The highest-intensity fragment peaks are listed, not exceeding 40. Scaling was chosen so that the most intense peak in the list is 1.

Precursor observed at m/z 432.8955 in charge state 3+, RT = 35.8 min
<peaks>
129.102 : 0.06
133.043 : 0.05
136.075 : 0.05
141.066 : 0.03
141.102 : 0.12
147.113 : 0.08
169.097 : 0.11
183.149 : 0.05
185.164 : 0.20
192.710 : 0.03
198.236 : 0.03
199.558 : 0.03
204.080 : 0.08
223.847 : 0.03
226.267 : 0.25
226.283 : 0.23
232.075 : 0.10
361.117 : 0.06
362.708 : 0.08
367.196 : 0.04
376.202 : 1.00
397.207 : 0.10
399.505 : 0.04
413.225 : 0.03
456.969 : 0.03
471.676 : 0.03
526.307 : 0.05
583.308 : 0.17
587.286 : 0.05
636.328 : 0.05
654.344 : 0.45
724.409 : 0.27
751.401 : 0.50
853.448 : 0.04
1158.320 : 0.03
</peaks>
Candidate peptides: {"LVC(cam)AEPTLHTR": 0.90}
Molecular formula: C55H93N17O17S
Matched intensity: 16%
Bonds covered: 4 of 10
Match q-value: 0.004
Species: Chlamydomonas reinhardtii
Order not shown by the fragments: L1-A4, P6-T7, H9-R11
Assignments: 413.225 y3 +HTR, 526.307 y4 +L, 724.409 y6 +PT, 362.708 y6^2+, 853.448 y7 +E, 185.164 a2, 133.043 C(cam) immonium

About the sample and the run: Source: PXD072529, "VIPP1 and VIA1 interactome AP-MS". Species in the dataset: Synechocystis sp. PCC 6803 and Chlamydomonas reinhardtii. Recorded for this sample: extract: co-immunoprecipitation eluate, in-gel trypsin digest. Digest: trypsin. Fragmentation by HCD.